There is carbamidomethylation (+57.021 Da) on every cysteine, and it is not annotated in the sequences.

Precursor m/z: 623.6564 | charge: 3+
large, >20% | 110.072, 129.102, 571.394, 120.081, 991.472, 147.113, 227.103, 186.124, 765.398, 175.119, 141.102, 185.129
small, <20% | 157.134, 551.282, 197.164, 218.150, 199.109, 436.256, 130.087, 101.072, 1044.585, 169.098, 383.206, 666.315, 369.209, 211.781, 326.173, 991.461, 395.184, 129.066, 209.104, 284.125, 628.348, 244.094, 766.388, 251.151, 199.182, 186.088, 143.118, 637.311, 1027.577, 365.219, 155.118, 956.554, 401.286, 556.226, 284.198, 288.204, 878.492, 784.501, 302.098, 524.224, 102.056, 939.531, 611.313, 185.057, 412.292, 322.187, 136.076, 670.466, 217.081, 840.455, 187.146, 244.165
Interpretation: KIEWAHLPEVN(+0.98)DAFAK
Assignment confidence: 0.99
Competing matches: none close
Modifications: deamidation on N11
Calculated mass: 1867.9468 Da
Backbone bonds with an ion: 9 of 15
Measured neutral mass: 1867.947 Da
Order not shown by the fragments: K1-A5, P8-V10
Labelled peaks:
imm. E: 102.056
imm. H: 110.072
imm. F: 120.081
y1-H2O: 129.102
y1-NH3: 130.087
y1: 147.113
y2: 218.150
int. N(+0.98)DA: 302.098
int. AHL: 322.187
int. PEV: 326.173
y3: 365.219
b6++: 383.206
int. WAH: 395.184
y4: 436.256
int. EWAH: 524.224
y5: 551.282
int. PEVN(+0.98)D: 556.226
b5: 628.348
y6: 666.315
b6: 765.398
b7: 878.492
y9: 991.472

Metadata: In terms of species, the sample is from Cupriavidus necator H16. Cleaved with trypsin. The instrument used was Q Exactive HF. Multiply charged fragments may be listed at their singly charged m/z, since the data were charge-deconvoluted.